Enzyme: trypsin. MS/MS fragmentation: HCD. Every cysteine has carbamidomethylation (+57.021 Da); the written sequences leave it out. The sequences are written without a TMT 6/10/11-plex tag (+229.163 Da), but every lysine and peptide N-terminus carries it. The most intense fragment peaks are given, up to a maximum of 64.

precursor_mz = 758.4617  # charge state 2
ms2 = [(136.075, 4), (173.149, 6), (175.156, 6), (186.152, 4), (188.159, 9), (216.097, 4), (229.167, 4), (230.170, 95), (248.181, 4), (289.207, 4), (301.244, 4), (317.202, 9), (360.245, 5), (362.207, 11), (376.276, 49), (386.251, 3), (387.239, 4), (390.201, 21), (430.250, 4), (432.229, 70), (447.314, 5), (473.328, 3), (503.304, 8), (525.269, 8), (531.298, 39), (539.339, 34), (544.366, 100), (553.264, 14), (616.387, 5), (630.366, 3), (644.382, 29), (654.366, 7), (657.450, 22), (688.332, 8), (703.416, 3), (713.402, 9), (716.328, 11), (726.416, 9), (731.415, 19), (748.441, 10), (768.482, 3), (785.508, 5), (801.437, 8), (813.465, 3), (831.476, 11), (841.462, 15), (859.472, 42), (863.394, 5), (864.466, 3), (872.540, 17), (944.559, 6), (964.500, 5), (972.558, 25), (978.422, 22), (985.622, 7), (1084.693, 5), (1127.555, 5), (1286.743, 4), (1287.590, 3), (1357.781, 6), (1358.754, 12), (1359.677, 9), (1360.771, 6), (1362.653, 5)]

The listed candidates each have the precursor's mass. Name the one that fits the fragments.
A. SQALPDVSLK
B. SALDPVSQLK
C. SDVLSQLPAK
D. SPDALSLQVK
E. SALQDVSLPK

C: SDVLSQLPAK. In terms of matched b and y ions, the counts are 3 for A, 3 for B, 15 for C, 3 for D and 3 for E.

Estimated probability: 99%
Marked peaks: 376.28 y1, 447.31 y2, 544.37 y3, 657.45 y4, 785.51 y5, 872.54 y6, 985.62 y7, 1084.69 y8, 317.20 b1, 432.23 b2, 531.30 b3, 644.38 b4, 731.42 b5, 859.47 b6, 972.56 b7, 768.48 y5-NH3, 713.40 b5-H2O, 841.46 b6-H2O, 289.21 a1, 503.30 a3, 616.39 a4, 703.42 a5, 831.48 a6, 944.56 a7, 216.10 internal SQ, 230.17 intact tag